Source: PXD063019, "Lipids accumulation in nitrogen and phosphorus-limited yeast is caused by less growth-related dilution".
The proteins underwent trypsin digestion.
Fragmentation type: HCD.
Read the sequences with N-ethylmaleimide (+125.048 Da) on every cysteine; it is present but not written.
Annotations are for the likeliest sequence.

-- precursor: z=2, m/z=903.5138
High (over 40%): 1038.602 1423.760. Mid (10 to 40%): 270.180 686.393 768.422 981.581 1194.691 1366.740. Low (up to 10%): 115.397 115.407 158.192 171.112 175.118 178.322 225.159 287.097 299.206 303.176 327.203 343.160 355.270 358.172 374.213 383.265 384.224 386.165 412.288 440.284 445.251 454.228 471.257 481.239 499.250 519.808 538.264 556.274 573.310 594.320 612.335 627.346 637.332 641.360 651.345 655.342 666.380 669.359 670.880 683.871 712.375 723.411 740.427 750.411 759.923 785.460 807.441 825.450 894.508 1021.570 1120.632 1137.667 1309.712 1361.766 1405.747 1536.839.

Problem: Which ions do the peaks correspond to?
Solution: 171.112 [b2], 175.118 [y1], 270.180 [b3], 287.097 [internal GGDG], 303.176 [y2], 327.203 [internal GVIG], 343.160 [internal IGGD], 355.270 [a4], 374.213 [y3], 383.265 [b4], 384.224 [internal LQAA], 412.288 [a5], 440.284 [b5], 445.251 [y4], 519.808 [y10^2], 556.274 [y5-NH3], 573.310 [y5], 594.320 [b7-H2O], 612.335 [b7], 641.360 [a8], 651.345 [b8-H2O], 669.359 [b8], 683.871 [y14^2], 686.393 [y6], 712.375 [y15^2], 740.427 [a9], 750.411 [b9-H2O], 759.923 [y16-H2O^2], 768.422 [b9], 785.460 [y7], 807.441 [b10-H2O], 825.450 [b10], 894.508 [parent-H2O^2], 981.581 [y9], 1021.570 [b12], 1038.602 [y10], 1120.632 [b13], 1137.667 [y11], 1194.691 [y12], 1309.712 [y13], 1361.766 [b15], 1366.740 [y14], 1405.747 [y15-H2O], 1423.760 [y15], 1536.839 [y16]

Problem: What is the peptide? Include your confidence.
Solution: IGVIGGDGVGPVVLQAAQR
Assignment confidence: firm

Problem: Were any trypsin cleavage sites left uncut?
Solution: No missed cleavages.

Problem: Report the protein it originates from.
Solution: RHTO0S05e11166g1_1 (RHTO0S_05e11166g, A0A061B228, Rhodotorula toruloides), residues 15 to 33; number of other genes with the same peptide: 1.

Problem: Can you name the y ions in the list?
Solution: y1, y2, y3, y4, y5, y6, y7, y9, y10, y11, y12, y13, y14, y15 and y16.